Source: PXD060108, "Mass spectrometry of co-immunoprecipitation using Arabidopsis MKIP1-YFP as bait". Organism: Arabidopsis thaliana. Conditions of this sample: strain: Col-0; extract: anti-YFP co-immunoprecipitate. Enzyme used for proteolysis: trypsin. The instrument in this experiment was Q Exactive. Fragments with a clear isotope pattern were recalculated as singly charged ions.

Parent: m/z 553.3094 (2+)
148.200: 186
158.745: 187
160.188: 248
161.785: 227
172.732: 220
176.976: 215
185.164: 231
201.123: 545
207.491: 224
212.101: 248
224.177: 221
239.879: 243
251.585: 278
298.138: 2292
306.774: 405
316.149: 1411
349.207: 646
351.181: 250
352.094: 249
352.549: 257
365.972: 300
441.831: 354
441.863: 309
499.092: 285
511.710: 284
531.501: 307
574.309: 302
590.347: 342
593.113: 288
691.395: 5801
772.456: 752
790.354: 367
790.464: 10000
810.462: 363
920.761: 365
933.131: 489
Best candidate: DSIVTLQTTK - probable, 90%
Modifications: none | Monoisotopic mass: 1104.6027 Da | Precursor error: +1.4 ppm | Intensity explained: 73% | Backbone bonds with an ion: 4 of 9 | Measured neutral mass: 1104.604 Da | Stretches of unproven order: D1-I3, L6-Q7, T8-K10
Labelled peaks: 790.464: y7; 691.395: y6; 298.138: b3-18; 316.149: b3; 772.456: y7-18; 349.207: y3; 201.123: int SI; 590.347: y5